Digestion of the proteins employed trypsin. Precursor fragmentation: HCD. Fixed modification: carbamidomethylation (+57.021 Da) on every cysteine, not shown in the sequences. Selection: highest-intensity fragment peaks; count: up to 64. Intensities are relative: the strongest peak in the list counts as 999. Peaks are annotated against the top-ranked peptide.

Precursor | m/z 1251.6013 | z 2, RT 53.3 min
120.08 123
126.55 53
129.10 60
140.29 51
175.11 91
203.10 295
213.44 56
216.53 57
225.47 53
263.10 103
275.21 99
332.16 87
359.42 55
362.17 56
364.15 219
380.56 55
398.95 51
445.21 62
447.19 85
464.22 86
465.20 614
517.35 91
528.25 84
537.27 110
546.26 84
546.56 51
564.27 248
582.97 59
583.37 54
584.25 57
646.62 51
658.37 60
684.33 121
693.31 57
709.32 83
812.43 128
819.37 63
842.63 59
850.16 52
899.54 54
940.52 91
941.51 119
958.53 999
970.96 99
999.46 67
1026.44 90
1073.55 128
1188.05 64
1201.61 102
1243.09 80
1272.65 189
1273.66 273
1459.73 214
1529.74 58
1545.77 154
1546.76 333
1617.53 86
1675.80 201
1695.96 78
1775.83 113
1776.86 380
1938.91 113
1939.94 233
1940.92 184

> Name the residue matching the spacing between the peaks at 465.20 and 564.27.
The gap amounts to 99.07; the matching residue is valine (V) at residue mass 99.07.

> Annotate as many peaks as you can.
y2 +KK (275.21) | y4 +NK (517.35) | y8 (958.53) | y9 +D (1073.55) | y10 +Q (1201.61) | y11 +A (1272.65) | y13 +SW (1545.77) | y16 +YTE (1938.91) | b2 +TT (203.10) | b4 +FD (465.20) | b5 +V (564.27) | y1-H2O (129.10) | y8-H2O (940.52) | y8-NH3 (941.51) | b3-H2O (332.16) | b4-H2O (447.19) | b5-H2O (546.26) | b6-H2O (709.32) | b9-H2O (1026.44) | a2 (175.11) | p-NH3(2+) (1243.09) | internal-FD (263.10) | internal-FDV (362.17) | internal-TFD (364.15) | internal-PSQENK (684.33) | imm(F) (120.08) | y11+i (1273.66)

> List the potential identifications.
TTFDVYTESWAQDPSQENKKK
Conf.: 90%